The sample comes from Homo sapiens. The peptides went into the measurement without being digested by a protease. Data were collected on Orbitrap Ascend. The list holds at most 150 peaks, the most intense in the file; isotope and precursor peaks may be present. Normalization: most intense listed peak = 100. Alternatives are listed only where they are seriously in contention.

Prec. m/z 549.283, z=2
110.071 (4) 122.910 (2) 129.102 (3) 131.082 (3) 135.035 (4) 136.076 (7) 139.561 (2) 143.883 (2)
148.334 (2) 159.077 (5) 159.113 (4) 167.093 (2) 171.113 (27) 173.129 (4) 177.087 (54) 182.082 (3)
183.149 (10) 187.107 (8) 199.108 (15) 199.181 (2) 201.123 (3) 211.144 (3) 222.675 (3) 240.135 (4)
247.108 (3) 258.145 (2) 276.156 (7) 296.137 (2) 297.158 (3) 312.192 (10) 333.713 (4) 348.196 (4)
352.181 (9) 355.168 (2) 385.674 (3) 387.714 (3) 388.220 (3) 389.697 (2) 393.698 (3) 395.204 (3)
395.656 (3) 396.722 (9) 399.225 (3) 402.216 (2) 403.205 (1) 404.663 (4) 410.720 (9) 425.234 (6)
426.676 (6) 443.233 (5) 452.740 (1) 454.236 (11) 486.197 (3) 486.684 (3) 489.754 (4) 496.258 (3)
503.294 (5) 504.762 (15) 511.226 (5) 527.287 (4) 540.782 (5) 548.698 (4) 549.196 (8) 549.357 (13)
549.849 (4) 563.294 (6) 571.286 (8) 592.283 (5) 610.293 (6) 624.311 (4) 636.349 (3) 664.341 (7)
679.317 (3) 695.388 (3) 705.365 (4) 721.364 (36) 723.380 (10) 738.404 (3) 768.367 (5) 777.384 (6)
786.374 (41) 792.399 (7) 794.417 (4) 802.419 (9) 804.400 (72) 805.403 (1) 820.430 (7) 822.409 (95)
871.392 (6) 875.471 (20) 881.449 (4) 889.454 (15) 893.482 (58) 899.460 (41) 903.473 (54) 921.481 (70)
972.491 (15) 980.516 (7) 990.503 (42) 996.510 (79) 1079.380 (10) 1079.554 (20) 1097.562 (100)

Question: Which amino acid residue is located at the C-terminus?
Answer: Alanine, written A.

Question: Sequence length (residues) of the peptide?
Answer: 11 residues long.

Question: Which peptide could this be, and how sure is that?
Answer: TPLSQHGTVSA
ID confidence: almost certain, 99%

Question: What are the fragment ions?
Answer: 1097.562 prec+, 822.409 b8+, 996.510 y10+, 804.400 b8-H2O+, 921.481 b9+, 893.482 a9+, 177.087 y2+, 903.473 b9-H2O+, 990.503 b10-H2O+, 899.460 y9+, 786.374 y8+, 721.364 b7+, 171.113 a2+, 199.108 b2+, 504.762 b10++, 183.149 internal PL-CO, 312.192 b3+, 352.181 b7-H2O++, 571.286 y6+, 187.107 internal VS, 664.341 b6+, 276.156 y3+, 563.294 internal PLSQH, 159.077 y2-H2O+, 768.367 y8-H2O+, 173.129 internal LS-CO, 527.287 b5+, 881.449 y9-H2O+, 110.071 imm(H), 489.754 y10-H2O++, 159.113 internal VS-CO, 794.417 a8+, 636.349 a6+, 201.123 internal LS, 399.225 b4+, 395.204 internal HGTV, 211.144 internal PL, 296.137 internal HGT, 258.145 y3-H2O+, 805.403 b8-H2O+ 13C

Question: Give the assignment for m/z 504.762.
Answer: The peak at m/z 504.762 is assigned to b10++, which represents the first 10 residues (TPLSQHGTVS), charge 2+.

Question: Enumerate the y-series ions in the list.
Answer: y2, y3, y6, y8, y9 and y10.